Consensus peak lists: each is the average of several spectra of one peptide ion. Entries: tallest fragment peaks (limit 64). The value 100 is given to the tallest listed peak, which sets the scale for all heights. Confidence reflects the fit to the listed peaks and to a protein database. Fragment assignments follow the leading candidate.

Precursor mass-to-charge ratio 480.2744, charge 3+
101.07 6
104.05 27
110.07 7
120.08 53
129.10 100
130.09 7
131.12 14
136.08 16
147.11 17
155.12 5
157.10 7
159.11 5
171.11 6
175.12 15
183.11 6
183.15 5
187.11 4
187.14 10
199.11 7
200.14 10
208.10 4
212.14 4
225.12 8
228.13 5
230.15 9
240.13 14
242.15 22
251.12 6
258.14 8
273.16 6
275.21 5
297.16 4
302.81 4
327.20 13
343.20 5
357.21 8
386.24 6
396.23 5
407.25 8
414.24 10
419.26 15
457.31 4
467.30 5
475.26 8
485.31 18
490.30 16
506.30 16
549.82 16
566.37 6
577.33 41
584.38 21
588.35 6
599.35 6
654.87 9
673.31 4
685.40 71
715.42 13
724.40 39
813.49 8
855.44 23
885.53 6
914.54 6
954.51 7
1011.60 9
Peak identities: 147.11 -> y1, 275.21 -> y2, 419.26 -> y4, 490.30 -> y5, 577.33 -> y6, 724.40 -> y7, 855.44 -> y8, 954.51 -> y9, 386.24 -> b4, 485.31 -> b5, 584.38 -> b6, 715.42 -> b7, 475.26 -> b9 2+, 129.10 -> y1-H2O, 130.09 -> y1-NH3, 467.30 -> b5-H2O, 566.37 -> b6-H2O, 457.31 -> a5, 240.13 -> int GTV-H2O, 258.14 -> int GTV, 273.16 -> int SGK, 357.21 -> int GTVV, 104.05 -> Imm-M, 120.08 -> Imm-F
Likeliest peptide: VKGTVVMFSASGKK
ID confidence: 99%
Competing matches: none close
Modified residues: none
Molecular formula: C64H111N17O18S
Matched intensity: 55%
Stretches of unproven order: V1-T4, S11-G12

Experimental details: The biological source of the sample is Escherichia coli. Which fragmentation method? HCD.